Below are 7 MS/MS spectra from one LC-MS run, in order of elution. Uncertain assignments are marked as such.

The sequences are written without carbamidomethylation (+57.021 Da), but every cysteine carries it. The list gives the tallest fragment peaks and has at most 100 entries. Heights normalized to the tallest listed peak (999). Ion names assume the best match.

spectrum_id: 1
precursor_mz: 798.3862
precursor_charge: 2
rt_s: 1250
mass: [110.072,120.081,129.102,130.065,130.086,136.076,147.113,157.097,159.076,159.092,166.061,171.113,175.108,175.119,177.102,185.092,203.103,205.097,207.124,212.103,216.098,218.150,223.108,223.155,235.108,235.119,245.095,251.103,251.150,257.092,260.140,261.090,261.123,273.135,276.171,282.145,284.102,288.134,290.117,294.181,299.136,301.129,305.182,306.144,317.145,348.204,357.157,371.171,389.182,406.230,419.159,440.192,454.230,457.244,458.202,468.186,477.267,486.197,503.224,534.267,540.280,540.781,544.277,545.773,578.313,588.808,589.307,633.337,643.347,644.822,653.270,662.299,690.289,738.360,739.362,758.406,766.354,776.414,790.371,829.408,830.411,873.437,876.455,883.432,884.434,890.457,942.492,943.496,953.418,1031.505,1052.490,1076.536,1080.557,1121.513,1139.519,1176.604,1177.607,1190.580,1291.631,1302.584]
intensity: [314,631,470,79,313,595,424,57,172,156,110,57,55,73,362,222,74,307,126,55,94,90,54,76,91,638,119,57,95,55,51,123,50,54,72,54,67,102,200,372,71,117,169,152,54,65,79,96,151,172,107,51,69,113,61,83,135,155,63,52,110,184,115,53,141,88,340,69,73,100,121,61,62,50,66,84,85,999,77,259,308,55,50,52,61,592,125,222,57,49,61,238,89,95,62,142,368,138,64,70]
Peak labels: 147.113 y1 +K; 294.181 y2 +F; 457.244 y3 +Y; 544.277 y4 +S; 643.347 y5 +V; 829.408 y7 +GE; 942.492 y8 +I; 540.280 y9++ +H; 1176.604 y10 +P; 588.808 y10++; 159.076 b2 +TG; 290.117 b3 +M; 419.159 b4 +E; 653.270 b6 +PH; 766.354 b7 +I; 129.102 y1-H2O; 130.086 y1-NH3; 276.171 y2-H2O; 738.360 a7; 348.204 internal PHI; 534.267 internal PHIGE; 633.337 internal PHIGEV; 110.072 H immonium; 120.081 F immonium; 136.076 Y immonium; 540.781 y9++ M+1; 589.307 y10++ M+1; 739.362 a7 M+1; 830.411 y7 M+1; 943.496 y8 M+1; 1177.607 y10 M+1
Best candidate: TGMEPHIGEVSYFK via the M+1 peak
Chance of being right: 99%
PTMs: none
Explained intensity: 44%
Cleavages seen: 11 of 13

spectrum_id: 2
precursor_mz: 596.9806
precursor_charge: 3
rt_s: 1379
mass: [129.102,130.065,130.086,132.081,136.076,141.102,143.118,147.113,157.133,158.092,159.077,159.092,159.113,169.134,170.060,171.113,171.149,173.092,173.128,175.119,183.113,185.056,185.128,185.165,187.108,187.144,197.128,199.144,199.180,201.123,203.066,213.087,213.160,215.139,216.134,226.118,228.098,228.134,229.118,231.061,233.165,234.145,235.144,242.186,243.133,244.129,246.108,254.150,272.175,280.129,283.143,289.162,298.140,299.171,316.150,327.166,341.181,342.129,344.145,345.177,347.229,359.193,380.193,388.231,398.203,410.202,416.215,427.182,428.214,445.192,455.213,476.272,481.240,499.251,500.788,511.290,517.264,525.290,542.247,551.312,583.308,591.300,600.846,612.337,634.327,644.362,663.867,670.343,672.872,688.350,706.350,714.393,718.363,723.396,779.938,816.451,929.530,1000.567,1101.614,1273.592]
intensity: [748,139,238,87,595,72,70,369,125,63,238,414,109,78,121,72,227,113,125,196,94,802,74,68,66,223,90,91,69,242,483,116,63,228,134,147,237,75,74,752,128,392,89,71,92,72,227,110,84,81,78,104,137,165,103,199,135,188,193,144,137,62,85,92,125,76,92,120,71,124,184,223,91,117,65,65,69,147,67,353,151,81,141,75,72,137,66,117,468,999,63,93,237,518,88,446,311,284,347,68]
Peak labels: 147.113 y1 +K; 234.145 y2 +S; 347.229 y3 +L; 476.272 y4 +E; 591.300 y5 +D; 688.350 y6 +P; 816.451 y7 +K; 929.530 y8 +I; 1000.567 y9 +A; 500.788 y9++; 1101.614 y10 +T; 551.312 y10++; 600.846 y11++ +V; 644.362 y12++ +S; 672.872 y13++ +G; 723.396 y14++ +T; 779.938 y15++ +L; 231.061 b2 +N(deam)D; 344.145 b3 +L; 445.192 b4 +T; 129.102 y1-H2O; 130.086 y1-NH3; 216.134 y2-H2O; 670.343 y6-H2O; 663.867 y13-H2O++; 714.393 y14-H2O++; 427.182 b4-H2O; 203.066 a2; 316.150 a3; 157.133 internal AI-CO; 159.077 internal TG; 159.113 internal SV-CO; 173.092 internal TA; 173.128 internal VT-CO; 183.113 internal VT-H2O; 185.128 internal AI; 187.108 internal SV; 187.144 internal LT-CO; 197.128 internal LT-H2O; 201.123 internal VT; 213.087 internal PD; 215.139 internal LT; 226.118 internal GSV-H2O; 228.098 internal TGS-H2O; 229.118 internal DL; 242.186 internal IK; 243.133 internal EL; 244.129 internal GSV; 246.108 internal TGS; 341.181 internal KPD; 342.129 internal PDE; 345.177 internal TGSV; 359.193 internal LTGS; 455.213 internal PDEL; 542.247 internal PDELS
Best candidate: N(deam)DLTGSVTAIKPDELSK
Chance of being right: 98%
PTMs: deamidation on N1
Error: +2.6 ppm
Explained intensity: 66%
Cleavages seen: 15 of 16

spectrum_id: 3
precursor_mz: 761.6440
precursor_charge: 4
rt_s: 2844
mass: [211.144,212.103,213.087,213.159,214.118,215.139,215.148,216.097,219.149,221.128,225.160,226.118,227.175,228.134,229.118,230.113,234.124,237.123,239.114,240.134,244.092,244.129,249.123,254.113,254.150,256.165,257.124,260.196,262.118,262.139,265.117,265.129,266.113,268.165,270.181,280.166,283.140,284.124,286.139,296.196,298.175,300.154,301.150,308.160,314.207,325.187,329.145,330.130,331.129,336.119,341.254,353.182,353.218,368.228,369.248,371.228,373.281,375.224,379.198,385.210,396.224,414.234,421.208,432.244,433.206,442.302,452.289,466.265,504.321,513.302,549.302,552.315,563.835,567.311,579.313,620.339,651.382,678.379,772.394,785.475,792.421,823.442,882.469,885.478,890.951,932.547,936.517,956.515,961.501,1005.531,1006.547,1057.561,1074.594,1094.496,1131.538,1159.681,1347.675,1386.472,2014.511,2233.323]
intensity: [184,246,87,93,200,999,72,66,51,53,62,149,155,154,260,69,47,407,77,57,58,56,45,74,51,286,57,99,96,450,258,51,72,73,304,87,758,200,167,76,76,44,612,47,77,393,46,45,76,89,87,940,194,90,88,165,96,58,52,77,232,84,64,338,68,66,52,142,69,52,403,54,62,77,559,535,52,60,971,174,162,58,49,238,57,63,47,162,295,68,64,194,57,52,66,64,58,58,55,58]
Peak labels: 262.139 y2 +DK; 375.224 y3 +I; 432.244 y4 +G; 579.313 y5 +F; 678.379 y6 +V; 792.421 y7 +N; 1005.531 y9 +NV; 301.150 b3 +AQT; 414.234 b4 +L; 513.302 b5 +V; 244.129 y2-H2O; 283.140 b3-H2O; 284.124 b3-NH3; 396.224 b4-H2O; 552.315 b6-H2O; 651.382 b7-H2O; 936.517 b10-H2O; 256.165 internal VGV; 270.181 internal LVG; 286.139 internal LDG; 296.196 internal TLV-H2O; 314.207 internal TLV; 336.119 internal DGY; 369.248 internal LVGV; 371.228 internal TLVG; 385.210 internal GVLD; 433.206 internal FGID
Best candidate: AQTLVGVLDGYFNQGSHHLNVNVFGIDK via the M+1 peak
Chance of being right: 80%
Other candidates: AQTLVGVLDGYFN(deam)QGSHHLNVNVFGIDK (prob. 10%)
The extra dalton could be deamidation or an isotope peak.

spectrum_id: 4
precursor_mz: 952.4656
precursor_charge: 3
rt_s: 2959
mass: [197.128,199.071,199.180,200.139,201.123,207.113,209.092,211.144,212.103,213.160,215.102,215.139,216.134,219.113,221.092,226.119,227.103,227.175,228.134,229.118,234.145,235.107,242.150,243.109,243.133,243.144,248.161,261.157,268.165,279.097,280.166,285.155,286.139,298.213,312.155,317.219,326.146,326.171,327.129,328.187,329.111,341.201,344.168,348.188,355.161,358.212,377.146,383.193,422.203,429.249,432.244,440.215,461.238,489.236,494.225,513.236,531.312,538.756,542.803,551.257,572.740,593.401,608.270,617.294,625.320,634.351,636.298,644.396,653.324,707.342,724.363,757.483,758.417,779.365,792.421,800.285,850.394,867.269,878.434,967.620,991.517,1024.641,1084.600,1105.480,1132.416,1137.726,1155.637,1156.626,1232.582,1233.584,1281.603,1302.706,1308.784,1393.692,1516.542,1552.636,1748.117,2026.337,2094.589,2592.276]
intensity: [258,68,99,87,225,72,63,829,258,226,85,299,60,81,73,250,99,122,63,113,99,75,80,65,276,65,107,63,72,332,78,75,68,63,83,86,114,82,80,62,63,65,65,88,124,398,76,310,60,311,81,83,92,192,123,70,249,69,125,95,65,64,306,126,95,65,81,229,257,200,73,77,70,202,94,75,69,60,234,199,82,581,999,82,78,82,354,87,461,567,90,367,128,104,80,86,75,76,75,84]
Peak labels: 234.145 y2 +SK; 348.188 y3 +N; 608.270 y5 +ME; 850.394 y7 +EI; 1232.582 y11; 213.160 b2 +VL; 328.187 b3 +D; 653.324 b6 +PNN; 878.434 b8 +PQ; 216.134 y2-H2O; 636.298 b6-NH3; 1233.584 y11 M+1
Best candidate: VLDPNNPQECLVLEPGLDEIMENSK via the M+2 peak
Chance of being right: 90%
PTMs: only the fixed ones
Explained intensity: 16%
Cleavages seen: 9 of 24

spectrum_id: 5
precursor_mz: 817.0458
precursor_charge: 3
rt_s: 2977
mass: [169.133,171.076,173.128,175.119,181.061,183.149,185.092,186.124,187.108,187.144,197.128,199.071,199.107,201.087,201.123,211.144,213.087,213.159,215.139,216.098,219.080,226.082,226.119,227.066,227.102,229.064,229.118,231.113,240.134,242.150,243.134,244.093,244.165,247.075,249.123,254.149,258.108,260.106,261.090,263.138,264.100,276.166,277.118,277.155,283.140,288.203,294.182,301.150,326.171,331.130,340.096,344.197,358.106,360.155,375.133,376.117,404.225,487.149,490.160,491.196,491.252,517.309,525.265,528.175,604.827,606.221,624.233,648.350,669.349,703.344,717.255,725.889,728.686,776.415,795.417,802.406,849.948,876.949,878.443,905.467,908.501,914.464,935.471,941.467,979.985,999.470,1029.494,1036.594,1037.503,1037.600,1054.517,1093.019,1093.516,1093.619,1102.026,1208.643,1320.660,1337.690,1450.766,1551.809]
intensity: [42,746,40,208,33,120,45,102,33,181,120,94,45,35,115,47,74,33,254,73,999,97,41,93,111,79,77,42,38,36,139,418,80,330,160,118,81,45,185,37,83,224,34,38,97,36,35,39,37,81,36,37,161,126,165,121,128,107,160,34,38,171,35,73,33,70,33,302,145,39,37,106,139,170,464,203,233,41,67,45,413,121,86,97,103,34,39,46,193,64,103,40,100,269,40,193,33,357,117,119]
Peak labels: 175.119 y1 +R; 276.166 y2 +T; 404.225 y3 +Q; 517.309 y4 +L; 648.350 y5 +M; 795.417 y6 +F; 908.501 y7 +L; 1036.594 y8 +K; 1093.619 y9 +G; 1208.643 y10 +D; 604.827 y10++; 1337.690 y11 +E; 669.349 y11++; 1450.766 y12 +I; 725.889 y12++; 1551.809 y13 +T; 776.415 y13++; 849.948 y14++ +F; 914.464 y15++ +E; 979.985 y16++ +M; 1037.503 y17++ +D; 247.075 b2 +DM; 375.133 b3 +Q; 490.160 b4 +D; 1320.660 y11-NH3; 905.467 y15-H2O++; 1093.019 y18-NH3++; 229.064 b2-H2O; 358.106 b3-NH3; 219.080 a2; 186.124 internal GK; 187.144 internal TI-CO; 197.128 internal TI-H2O; 215.139 internal TI; 216.098 internal QD-CO; 231.113 internal FT-H2O; 242.150 internal LQ; 243.134 internal IE; 244.093 internal QD; 249.123 internal FT; 260.106 internal MQ; 261.090 internal ME; 277.118 internal EF; 301.150 internal DGK; 376.117 internal DME; 491.252 internal EFTI; 1037.600 y8 M+1; 1093.516 y18-NH3++ M+1
Best candidate: DMQDMEFTIEDGKLFMLQTR via the M+1 peak
Chance of being right: 95%
Other candidates: DMQ(deam)DMEFTIEDGKLFMLQTR (prob. 5%)
The extra dalton could be deamidation or an isotope peak.
PTMs: none
Explained intensity: 67%
Cleavages seen: 18 of 19

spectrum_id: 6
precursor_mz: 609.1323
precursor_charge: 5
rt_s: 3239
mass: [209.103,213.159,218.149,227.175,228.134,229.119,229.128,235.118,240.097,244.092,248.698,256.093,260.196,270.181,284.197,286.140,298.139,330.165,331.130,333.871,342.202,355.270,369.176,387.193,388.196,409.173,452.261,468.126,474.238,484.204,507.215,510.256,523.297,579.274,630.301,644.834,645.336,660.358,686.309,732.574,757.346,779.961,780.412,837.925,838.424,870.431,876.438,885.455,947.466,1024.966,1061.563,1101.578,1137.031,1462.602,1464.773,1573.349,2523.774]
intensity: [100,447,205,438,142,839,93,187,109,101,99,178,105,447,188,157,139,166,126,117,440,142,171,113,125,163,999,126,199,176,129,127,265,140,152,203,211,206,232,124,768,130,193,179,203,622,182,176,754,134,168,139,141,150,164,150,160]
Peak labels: 218.149 y2 +AK; 452.261 y4 +PH; 523.297 y5 +A; 660.358 y6 +H; 388.196 y7++ +D; 876.438 y8 +T; 947.466 y9 +A; 474.238 y9++; 644.834 y12++ +DLI; 780.412 y15++ +GTI; 837.925 y16++ +D; 686.309 b6; 757.346 b7 +A; 870.431 b8 +L; 885.455 y17-H2O++; 209.103 internal HA; 213.159 internal LV; 227.175 internal LL; 229.119 internal LD; 235.118 internal PH; 244.092 internal DQ; 270.181 internal LVG; 284.197 internal GLL; 286.140 internal LDG; 330.165 internal TID; 342.202 internal LLD; 645.336 y12++ M+1; 838.424 y16++ M+1
Best candidate: NKEDQAALLVGLLDGTIDLIATDHAPHAK via the M+2 peak
Chance of being right: 90%
PTMs: none
Explained intensity: 70%
Cleavages seen: 13 of 28

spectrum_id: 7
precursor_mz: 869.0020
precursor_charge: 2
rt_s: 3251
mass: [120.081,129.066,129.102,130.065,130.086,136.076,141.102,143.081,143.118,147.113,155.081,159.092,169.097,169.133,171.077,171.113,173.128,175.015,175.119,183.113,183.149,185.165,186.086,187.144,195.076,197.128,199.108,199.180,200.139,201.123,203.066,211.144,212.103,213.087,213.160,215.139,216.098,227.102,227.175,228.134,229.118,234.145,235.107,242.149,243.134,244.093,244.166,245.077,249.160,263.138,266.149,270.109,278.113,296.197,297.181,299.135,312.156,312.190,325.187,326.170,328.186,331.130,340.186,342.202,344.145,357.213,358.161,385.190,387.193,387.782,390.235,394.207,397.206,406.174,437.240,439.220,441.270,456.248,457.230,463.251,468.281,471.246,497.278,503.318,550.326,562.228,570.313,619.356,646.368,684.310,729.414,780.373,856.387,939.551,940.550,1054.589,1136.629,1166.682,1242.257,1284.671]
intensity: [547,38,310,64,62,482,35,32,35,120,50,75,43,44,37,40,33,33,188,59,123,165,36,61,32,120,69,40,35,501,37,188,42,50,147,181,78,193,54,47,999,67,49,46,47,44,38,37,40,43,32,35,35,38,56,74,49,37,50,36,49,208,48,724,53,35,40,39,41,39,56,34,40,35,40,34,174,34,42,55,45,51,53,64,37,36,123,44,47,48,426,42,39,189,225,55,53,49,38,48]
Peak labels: 147.113 y1 +K; 234.145 y2 +S; 390.235 y4 +GV; 503.318 y5 +I; 729.414 y7 +PE; 939.551 y9 +PL; 1166.682 y11 +IN; 229.118 b2 +DL; 342.202 b3 +L; 441.270 b4 +V; 570.313 b5 +E; 129.102 y1-H2O; 130.086 y1-NH3; 201.123 a2; 325.187 internal INP; 340.186 internal LPE; 357.213 internal IGVS; 397.206 internal PEIG; 437.240 internal PLPE; 456.248 internal VEIN; 550.326 internal PLPEI; 940.550 y9 M+1
Best candidate: DLLVEINPLPEIGVSK via the M+1 peak
Chance of being right: 99%
PTMs: none
Explained intensity: 44%
Cleavages seen: 10 of 15

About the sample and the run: Protein cleavage by trypsin. Precursors were fragmented using HCD; instrument: Q Exactive.